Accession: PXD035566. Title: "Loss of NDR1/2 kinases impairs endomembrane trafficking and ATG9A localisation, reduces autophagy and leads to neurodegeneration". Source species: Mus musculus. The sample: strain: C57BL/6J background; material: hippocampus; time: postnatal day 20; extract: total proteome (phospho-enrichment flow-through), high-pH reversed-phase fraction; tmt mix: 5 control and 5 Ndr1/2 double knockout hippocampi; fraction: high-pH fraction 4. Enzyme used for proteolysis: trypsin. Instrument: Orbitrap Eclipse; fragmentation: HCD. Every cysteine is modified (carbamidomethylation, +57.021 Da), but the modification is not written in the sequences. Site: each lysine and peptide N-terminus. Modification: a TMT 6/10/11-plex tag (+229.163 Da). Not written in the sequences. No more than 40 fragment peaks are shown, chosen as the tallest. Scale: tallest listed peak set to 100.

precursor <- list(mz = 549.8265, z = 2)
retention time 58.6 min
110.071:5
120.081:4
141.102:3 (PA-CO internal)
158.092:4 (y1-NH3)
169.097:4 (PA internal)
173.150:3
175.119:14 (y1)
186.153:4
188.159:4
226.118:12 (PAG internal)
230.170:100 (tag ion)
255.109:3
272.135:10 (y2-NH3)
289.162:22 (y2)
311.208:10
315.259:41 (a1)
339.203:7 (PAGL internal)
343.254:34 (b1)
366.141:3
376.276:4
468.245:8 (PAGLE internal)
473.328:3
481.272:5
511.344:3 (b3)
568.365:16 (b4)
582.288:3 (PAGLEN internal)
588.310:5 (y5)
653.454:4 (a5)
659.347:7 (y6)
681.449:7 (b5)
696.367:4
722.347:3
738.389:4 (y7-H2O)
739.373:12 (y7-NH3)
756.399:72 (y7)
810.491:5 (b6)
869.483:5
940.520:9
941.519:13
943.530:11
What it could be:
1. IPAGLENR | 99%
Formula: C45[13C]4H84N13[15N]O14
Monoisotopic mass: 1097.6396 Da
Error: -1.0 ppm
Bonds covered: 7 of 7
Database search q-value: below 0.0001
Protein's organism: Mus musculus
Precursor neutral mass: 1097.638 Da